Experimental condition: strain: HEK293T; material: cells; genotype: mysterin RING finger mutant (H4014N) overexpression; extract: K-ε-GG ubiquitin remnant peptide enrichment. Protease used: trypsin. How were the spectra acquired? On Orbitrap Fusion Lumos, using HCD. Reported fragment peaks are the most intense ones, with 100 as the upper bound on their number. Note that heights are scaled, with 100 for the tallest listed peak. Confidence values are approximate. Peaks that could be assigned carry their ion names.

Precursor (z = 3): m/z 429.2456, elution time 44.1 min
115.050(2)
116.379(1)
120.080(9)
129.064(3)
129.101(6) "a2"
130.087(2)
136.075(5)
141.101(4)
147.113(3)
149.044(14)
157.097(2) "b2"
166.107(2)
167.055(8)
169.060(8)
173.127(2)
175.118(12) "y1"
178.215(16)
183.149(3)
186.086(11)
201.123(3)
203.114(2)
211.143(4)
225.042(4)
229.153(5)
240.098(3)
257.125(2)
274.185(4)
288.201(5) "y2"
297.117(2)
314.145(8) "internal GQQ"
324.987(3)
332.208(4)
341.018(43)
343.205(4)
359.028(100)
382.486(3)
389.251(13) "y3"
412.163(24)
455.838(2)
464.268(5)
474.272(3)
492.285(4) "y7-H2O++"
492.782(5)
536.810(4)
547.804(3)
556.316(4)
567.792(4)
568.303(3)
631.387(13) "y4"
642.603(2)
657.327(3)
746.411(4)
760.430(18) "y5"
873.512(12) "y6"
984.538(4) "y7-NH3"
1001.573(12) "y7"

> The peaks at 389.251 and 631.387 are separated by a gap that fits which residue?
The gap equals 242.136 and corresponds to lysine (K) with a diglycine remnant of ubiquitin, which has a residue mass of 242.138.

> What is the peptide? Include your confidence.
1. VGQQLEK[GG]TLR [0.99]

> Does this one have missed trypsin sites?
No.

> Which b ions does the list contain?
b2.

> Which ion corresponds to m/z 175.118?
The peak at m/z 175.118 belongs to y1, i.e. the last residue (R), charge 1+.

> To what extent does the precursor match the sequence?
Calculated m/z 429.2456 implies an error of 0.0 ppm.